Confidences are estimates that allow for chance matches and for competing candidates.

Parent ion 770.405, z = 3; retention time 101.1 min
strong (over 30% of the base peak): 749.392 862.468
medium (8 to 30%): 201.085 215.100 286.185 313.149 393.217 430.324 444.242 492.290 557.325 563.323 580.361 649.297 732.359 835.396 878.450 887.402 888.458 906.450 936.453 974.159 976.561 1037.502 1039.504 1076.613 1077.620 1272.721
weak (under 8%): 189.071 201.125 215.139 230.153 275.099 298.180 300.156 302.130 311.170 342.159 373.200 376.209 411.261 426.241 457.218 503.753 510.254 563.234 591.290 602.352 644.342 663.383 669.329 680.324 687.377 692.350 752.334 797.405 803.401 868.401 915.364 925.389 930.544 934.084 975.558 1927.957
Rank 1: TAISALEYGMPVTLIGEAVFAR
Confidence: very high, 99%
Mods: none | Formula: C105H169N25O31S | Calculated monoisotopic mass: 2308.2137 Da | Intensity explained: 55% | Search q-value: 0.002 | Specificity: one end was not made by the enzyme | Residues whose order the peaks leave open: T1-S4, E7-G9, P11-V12, G16-E17, F20-R22
Assignments:
201.09: int. EA
215.14: int. TL
300.16: int. IGE
373.20: b4
393.22: y3
426.24: b5-18
444.24: b5
492.29: y4
557.33: b6
563.32: y5
732.36: y7-17
749.39: y7
862.47: y8
878.45: a9
888.46: b9-18
906.45: b9
975.56: y9
1037.50: b10
1076.61: y10
1077.62: y10 M+1
1272.72: y12

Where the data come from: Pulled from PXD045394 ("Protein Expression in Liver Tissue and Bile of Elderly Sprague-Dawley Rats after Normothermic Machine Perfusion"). The sample was taken from Rattus norvegicus. Experimental condition: strain: Sprague-Dawley; material: liver tissue. The peptides come from proteins digested with trypsin. For these measurements the instrument was impact II.